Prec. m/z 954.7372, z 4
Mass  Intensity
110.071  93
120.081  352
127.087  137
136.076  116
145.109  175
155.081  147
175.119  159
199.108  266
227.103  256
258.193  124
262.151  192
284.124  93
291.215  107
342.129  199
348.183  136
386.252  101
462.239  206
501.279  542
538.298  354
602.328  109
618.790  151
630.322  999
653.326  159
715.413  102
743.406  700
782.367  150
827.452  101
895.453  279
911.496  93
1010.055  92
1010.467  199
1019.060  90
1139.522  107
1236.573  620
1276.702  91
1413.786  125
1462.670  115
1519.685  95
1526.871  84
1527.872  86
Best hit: [+144.1021]-IQDEIPALSVSRPQTGLSFLGPEPEDLEDLYSR
Confidence: secure, 99%
Lower-ranked matches: none
Molecular formula: C166[13C]3H267N42[15N]O57 | Calculated monoisotopic mass: 3814.9387 Da | Intensity explained: 85% | Bond coverage: 17 of 32 | Taxon: Mus musculus | Order taken from the database: P6-A7, L8-S18, F19-L20, P22-E23, E25-D26, L30-Y31
Assigned peaks: [(120.081, "imm(F)"), (127.087, "int. GP-CO"), (136.076, "imm(Y)"), (145.109, "intact tag"), (155.081, "int. GP"), (175.119, "y(1)"), (199.108, "int. PE-CO"), (227.103, "int. PE"), (258.193, "b(1)"), (262.151, "y(2)"), (284.124, "int. GPE"), (342.129, "int. PED"), (386.252, "b(2)"), (501.279, "b(3)"), (538.298, "y(4)"), (602.328, "a(4)"), (618.790, "y(10)++"), (630.322, "b(4)"), (653.326, "y(5)"), (715.413, "a(5)"), (743.406, "b(5)"), (782.367, "y(6)"), (895.453, "y(7)"), (911.496, "b(7)"), (1010.055, "b(18)-H2O++"), (1019.060, "b(18)++"), (1139.522, "y(9)"), (1236.573, "y(10)"), (1462.670, "y(12)"), (1519.685, "y(13)")]

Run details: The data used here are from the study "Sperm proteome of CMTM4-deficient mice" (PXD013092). The sample originates from Mus musculus. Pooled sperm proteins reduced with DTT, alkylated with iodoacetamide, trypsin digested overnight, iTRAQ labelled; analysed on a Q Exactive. Recorded for this sample: material: sperm; itraq mix: Cmtm4 knockout and wild type. Proteolysis was carried out with trypsin. Acquired on Q Exactive.